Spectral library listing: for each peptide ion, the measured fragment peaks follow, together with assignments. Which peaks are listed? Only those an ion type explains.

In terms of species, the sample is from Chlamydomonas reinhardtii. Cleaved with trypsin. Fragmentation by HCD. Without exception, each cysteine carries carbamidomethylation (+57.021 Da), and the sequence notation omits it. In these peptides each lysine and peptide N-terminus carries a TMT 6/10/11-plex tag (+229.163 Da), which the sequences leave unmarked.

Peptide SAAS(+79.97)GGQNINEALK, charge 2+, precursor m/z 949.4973
mz:230.169 ab:85 [intact tag]
mz:317.201 ab:19 [b1]
mz:360.243 ab:9 [a2]
mz:376.274 ab:45 [y1]
mz:388.237 ab:21 [b2]
mz:459.273 ab:14 [b3]
mz:489.357 ab:17 [y2]
mz:528.295 ab:19 [b4-H3PO4]
mz:560.393 ab:25 [y3]
mz:689.435 ab:10 [y4]
mz:803.477 ab:16 [y5]
mz:884.437 ab:14 [b8-H3PO4]
mz:900.506 ab:100 [prec-H3PO4++]
mz:997.524 ab:9 [b9-H3PO4]
mz:1240.605 ab:12 [b11-H3PO4]
Assignment confidence: confident

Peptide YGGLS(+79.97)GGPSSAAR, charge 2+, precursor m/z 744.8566
mz:112.086 ab:5 [imm R-NH3]
mz:158.091 ab:6 [y1-NH3]
mz:175.118 ab:19 [y1]
mz:229.128 ab:3 [y2-NH3]
mz:230.169 ab:38 [intact tag]
mz:246.155 ab:2 [y2]
mz:365.236 ab:8 [a1]
mz:393.231 ab:9 [b1]
mz:450.253 ab:2 [b2]
mz:507.274 ab:6 [b3]
mz:588.307 ab:2 [y6]
mz:592.362 ab:4 [a4]
mz:620.357 ab:2 [b4]
mz:689.377 ab:6 [b5-H3PO4]
mz:695.863 ab:100 [prec-H3PO4++]
mz:702.351 ab:6 [y8]
mz:771.373 ab:2 [y9-H3PO4]
mz:803.420 ab:13 [b7-H3PO4]
mz:941.482 ab:2 [y11-H3PO4]
mz:998.497 ab:10 [y12-H3PO4]
mz:1145.570 ab:2 [b11-H3PO4]
Assignment confidence: confident

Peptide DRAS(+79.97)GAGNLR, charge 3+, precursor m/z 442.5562
mz:112.087 ab:27 [imm R-NH3]
mz:158.092 ab:35 [y1-NH3]
mz:175.119 ab:100 [y1]
mz:230.170 ab:57 [intact tag]
mz:251.152 ab:46 [b2++]
mz:271.176 ab:17 [y2-NH3]
mz:288.201 ab:8 [y2]
mz:321.182 ab:21 [b4-H3PO4++]
mz:345.197 ab:30 [b1]
mz:409.896 ab:44 [prec-H3PO4+++]
mz:413.721 ab:9 [b7-H3PO4++]
mz:459.267 ab:45 [y4]
mz:470.743 ab:39 [b8-H3PO4++]
mz:484.270 ab:19 [b2-NH3]
mz:530.303 ab:20 [y5]
mz:587.326 ab:29 [y6]
mz:656.346 ab:18 [y7-H3PO4]
mz:727.381 ab:8 [y8-H3PO4]
Assignment confidence: confident

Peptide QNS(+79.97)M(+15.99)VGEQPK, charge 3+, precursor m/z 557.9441
mz:230.169 ab:29 [intact tag]
mz:237.167 ab:12 [y2++]
mz:358.227 ab:8 [b1]
mz:376.274 ab:32 [y1]
mz:472.270 ab:12 [b2]
mz:473.326 ab:100 [y2]
mz:541.291 ab:18 [b3-H3PO4]
mz:584.356 ab:11 [y3-NH3]
mz:688.325 ab:26 [b4-H3PO4]
Assignment confidence: confident

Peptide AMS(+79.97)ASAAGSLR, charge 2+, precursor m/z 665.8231
mz:112.086 ab:7 [imm R-NH3]
mz:158.092 ab:6 [y1-NH3]
mz:175.118 ab:25 [y1]
mz:230.169 ab:38 [intact tag]
mz:271.175 ab:4 [y2-NH3]
mz:273.211 ab:8 [a1]
mz:301.206 ab:16 [b1]
mz:432.246 ab:6 [b2]
mz:501.267 ab:9 [b3-H3PO4]
mz:572.306 ab:4 [b4-H3PO4]
mz:574.326 ab:2 [y6]
mz:616.831 ab:100 [prec-H3PO4++]
mz:659.337 ab:6 [b5-H3PO4]
mz:730.372 ab:7 [b6-H3PO4]
mz:732.397 ab:8 [y8]
mz:801.416 ab:9 [b7-H3PO4]
mz:858.434 ab:4 [b8-H3PO4]
mz:932.458 ab:7 [y10-H3PO4]
mz:945.459 ab:6 [b9-H3PO4]
Assignment confidence: confident

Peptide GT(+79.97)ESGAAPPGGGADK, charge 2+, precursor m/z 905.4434
mz:230.169 ab:45 [intact tag]
mz:287.190 ab:9 [b1]
mz:370.227 ab:45 [b2-H3PO4]
mz:376.274 ab:63 [y1]
mz:464.257 ab:8 [y8++]
mz:491.302 ab:5 [y2]
mz:499.270 ab:14 [b3-H3PO4]
mz:619.358 ab:4 [y4]
mz:643.321 ab:4 [b5-H3PO4]
mz:676.379 ab:5 [y5]
mz:714.359 ab:27 [b6-H3PO4]
mz:733.400 ab:19 [y6]
mz:784.343 ab:4 [a6]
mz:785.395 ab:41 [b7-H3PO4]
mz:812.335 ab:17 [b6]
mz:830.453 ab:34 [y7]
mz:856.451 ab:93 [prec-H3PO4++]
mz:883.376 ab:17 [b7]
mz:909.495 ab:10 [y8-H2O]
mz:927.505 ab:100 [y8]
mz:998.542 ab:16 [y9]
mz:1126.598 ab:8 [y11]
mz:1213.632 ab:7 [y12]
mz:1336.630 ab:8 [b14-H3PO4]
Assignment confidence: confident